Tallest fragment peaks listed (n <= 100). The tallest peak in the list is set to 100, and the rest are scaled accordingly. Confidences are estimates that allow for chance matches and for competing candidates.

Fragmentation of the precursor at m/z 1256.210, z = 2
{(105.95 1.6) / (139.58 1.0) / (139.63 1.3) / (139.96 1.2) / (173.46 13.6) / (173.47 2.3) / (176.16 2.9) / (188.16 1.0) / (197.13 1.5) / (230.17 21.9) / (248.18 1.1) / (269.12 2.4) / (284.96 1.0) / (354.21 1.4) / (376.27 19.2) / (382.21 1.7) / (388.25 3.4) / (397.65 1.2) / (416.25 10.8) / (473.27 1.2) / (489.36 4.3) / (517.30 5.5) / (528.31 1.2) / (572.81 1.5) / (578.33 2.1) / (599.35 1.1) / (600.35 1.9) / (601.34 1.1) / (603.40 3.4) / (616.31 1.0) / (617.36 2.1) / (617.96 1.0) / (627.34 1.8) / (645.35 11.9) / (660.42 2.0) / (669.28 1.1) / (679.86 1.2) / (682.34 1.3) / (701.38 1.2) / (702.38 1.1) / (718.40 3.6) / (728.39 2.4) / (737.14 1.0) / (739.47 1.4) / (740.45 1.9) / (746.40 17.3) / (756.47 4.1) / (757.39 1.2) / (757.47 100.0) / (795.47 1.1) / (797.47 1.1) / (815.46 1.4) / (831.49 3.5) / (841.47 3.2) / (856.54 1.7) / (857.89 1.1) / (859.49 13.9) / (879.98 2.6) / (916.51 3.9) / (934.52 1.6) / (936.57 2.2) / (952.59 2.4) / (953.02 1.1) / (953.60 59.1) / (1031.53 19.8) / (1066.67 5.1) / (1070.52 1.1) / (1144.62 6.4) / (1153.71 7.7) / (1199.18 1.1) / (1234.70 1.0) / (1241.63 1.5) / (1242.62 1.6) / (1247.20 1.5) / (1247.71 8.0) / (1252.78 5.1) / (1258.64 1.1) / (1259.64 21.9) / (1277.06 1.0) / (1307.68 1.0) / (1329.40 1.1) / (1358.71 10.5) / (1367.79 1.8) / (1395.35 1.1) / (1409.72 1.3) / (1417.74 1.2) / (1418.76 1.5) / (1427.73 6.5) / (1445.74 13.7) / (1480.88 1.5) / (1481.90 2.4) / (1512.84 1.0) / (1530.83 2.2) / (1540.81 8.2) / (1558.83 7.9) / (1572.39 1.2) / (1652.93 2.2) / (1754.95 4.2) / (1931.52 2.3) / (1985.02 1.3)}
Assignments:
internal PV 197.13
intact tag 230.17
internal PGN 269.12
y1 376.27
internal PGNI 382.21
a1 388.25
b1 416.25
y2 489.36
b2 517.30
internal PVPGNI 578.33
y3 603.40
a3 617.36
b3-H2O 627.34
b3 645.35
y4 660.42
a4 718.40
b4-H2O 728.39
y5-NH3 740.45
b4 746.40
y5 757.47
a5 831.49
b5-H2O 841.47
y6 856.54
b5 859.49
b6 916.51
y7-NH3 936.57
y7 953.60
b7 1031.53
y8 1066.67
b8 1144.62
y9 1153.71
b9-H2O 1241.63
b9-NH3 1242.62
p-H2O^2 1247.20
p-NH3^2 1247.71
y10 1252.78
b9 1259.64
b10 1358.71
y11 1367.79
a11 1417.74
a11 isotope 1418.76
b11-H2O 1427.73
b11 1445.74
y12 1480.88
y12 isotope 1481.90
a12 1530.83
b12-H2O 1540.81
b12 1558.83
y14 1652.93
b14 1754.95
Proposed peptides:
1. (+229.16)-WTQTIGDLDVSIPVPGNIK(+229.16) (secure, 99%)
Modified residues: a TMT 6/10/11-plex tag on the N-terminus and a TMT 6/10/11-plex tag on K19
Bonds covered: 18 of 18
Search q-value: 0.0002
From protein: Nuclear movement protein nudC (CTHT_0060780, G0SF47)
Species: Chaetomium thermophilum

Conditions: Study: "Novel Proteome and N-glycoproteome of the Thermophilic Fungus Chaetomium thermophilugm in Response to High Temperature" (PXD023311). Material from Thermochaetoides thermophila was analysed. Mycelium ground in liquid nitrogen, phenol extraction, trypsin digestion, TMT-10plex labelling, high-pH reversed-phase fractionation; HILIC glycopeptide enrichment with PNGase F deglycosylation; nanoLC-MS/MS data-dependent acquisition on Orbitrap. Digestion enzyme: trypsin. Instrument: Q Exactive Plus; fragmentation: HCD.